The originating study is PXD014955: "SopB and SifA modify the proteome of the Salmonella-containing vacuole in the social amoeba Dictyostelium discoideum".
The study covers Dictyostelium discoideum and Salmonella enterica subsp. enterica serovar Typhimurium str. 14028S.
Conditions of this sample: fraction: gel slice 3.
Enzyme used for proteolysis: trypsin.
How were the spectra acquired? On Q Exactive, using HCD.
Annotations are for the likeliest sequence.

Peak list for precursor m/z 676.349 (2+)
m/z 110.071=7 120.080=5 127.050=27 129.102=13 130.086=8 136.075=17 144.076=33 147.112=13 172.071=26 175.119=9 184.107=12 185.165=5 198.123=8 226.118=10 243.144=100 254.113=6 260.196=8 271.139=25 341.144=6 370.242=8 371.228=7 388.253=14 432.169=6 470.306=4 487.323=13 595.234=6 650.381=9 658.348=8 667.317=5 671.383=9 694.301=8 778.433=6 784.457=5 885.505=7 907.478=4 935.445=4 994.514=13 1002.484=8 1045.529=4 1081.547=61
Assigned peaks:
| m/z | ion |
|---|---|
| 129.102 | y1-H2O |
| 130.086 | y1-NH3 |
| 136.075 | immonium Y |
| 144.076 | a1 |
| 147.112 | y1 |
| 172.071 | b1 |
| 243.144 | a2 |
| 254.113 | b2-NH3 |
| 260.196 | y2 |
| 271.139 | b2 |
| 341.144 | b3-NH3 |
| 370.242 | y3-H2O |
| 371.228 | y3-NH3 |
| 388.253 | y3 |
| 432.169 | internal-SSEQ |
| 487.323 | y4 |
| 650.381 | y5 |
| 778.433 | y6 |
| 907.478 | y7 |
| 994.514 | y8 |
| 1081.547 | y9 |
Rank 1: (+57.02)-NVSSEQYVQIK
Confidence: 80%
Competing matches: something else 20%